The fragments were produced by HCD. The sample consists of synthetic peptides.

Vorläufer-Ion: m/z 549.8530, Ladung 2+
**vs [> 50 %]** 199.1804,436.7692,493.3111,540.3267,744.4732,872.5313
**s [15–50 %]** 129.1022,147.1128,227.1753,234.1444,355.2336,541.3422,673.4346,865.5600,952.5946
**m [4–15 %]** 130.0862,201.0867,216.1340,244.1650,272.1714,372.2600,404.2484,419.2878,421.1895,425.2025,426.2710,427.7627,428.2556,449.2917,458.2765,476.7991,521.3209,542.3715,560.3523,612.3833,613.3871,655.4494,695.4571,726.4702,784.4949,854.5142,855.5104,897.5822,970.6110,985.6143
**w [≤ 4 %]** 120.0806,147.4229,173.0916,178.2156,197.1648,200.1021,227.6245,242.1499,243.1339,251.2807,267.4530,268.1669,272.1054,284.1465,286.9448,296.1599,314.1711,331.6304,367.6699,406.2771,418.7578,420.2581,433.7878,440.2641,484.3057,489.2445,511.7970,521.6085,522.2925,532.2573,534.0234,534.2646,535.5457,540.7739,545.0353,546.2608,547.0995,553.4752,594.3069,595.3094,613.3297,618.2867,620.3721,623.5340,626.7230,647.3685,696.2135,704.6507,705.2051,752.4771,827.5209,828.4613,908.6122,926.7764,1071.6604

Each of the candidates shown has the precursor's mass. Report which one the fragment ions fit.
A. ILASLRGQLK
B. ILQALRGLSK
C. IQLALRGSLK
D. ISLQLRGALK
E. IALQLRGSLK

The peptide is ILQALRGLSK (B). Matching b and y ions: 9 for A, 18 for B, 15 for C, 6 for D and 12 for E.

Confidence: 0.99
Explained peaks:
ion	m/z
y1-H2O	129.1022
y1-NH3	130.0862
y1	147.1128
a2	199.1804
int. QA	200.1021
y2-H2O	216.1340
b2	227.1753
y2	234.1444
int. LQ	242.1499
b3	355.2336
y4	404.2484
b4	426.2710
y8-H2O++	427.7627
y8-NH3++	428.2556
y8++	436.7692
b9++	476.7991
y9-H2O++	484.3057
y9++	493.3111
p-NH3++	541.3422
y5	560.3523
y6	673.4346
b6	695.4571
y7	744.4732
b7	752.4771
y8-H2O	854.5142
y8-NH3	855.5104
b8	865.5600
y8	872.5313
b9	952.5946
y9	985.6143